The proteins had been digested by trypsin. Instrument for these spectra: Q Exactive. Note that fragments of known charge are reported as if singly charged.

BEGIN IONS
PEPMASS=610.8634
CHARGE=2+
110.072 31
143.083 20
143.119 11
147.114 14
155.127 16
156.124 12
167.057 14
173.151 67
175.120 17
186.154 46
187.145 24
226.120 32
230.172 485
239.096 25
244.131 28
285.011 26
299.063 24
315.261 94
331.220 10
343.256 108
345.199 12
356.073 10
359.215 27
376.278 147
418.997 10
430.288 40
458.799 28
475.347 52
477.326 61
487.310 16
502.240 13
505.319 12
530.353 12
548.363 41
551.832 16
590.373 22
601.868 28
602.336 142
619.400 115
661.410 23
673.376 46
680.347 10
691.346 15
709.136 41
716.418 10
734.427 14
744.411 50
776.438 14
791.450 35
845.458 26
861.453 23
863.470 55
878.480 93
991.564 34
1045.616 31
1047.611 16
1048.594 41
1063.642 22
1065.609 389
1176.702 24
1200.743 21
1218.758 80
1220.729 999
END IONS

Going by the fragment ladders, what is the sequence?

The precursor, m/z 610.8634 with charge state 2+, has neutral mass 1219.712 Da.

y series | from C-terminus | start H2O + H+ (19.018):
y1 376.278: +357.260 = K(+229.16)
y2 477.326: +101.048 = T
y3 548.363: +71.037 = A
y4 619.400: +71.037 = A
y5 734.427: +115.027 = D
y6 791.450: +57.023 = G
y7 878.480: +87.030 = S
MH+ minus the last y ion: 342.24 = L/I with the terminal +229.16

b ladder, read from the N-terminal end, beginning with a proton (1.007):
b1 343.256: +342.249 = L/I with the terminal +229.16
b2 430.288: +87.032 = S
b3 487.310: +57.022 = G
b4 602.336: +115.026 = D
b5 673.376: +71.040 = A
b6 744.411: +71.035 = A
b7 845.458: +101.047 = T
Going from the last b ion to the whole peptide (MH+ minus water): 357.25 = K(+229.16)

For the matched peptide, [+229.1629]-LSGDAATK[+229.1629], the calculated mass is 1219.718 Da. The mass differences alone cannot distinguish L from I.

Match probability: 99%
Explained peaks: int(AAT-H2O) = 226.120 | tag ion = 230.172 | int(AAT) = 244.131 | a1 = 315.261 | b1 = 343.256 | y1 = 376.278 | b2 = 430.288 | y2 = 477.326 | b3 = 487.310 | y3-H2O = 530.353 | y3 = 548.363 | parent-H2O++ = 601.868 | b4 = 602.336 | y4 = 619.400 | b5 = 673.376 | y5-H2O = 716.418 | y5 = 734.427 | b6 = 744.411 | y6 = 791.450 | b7 = 845.458 | y7-NH3 = 861.453 | y7 = 878.480 | parent = 1220.729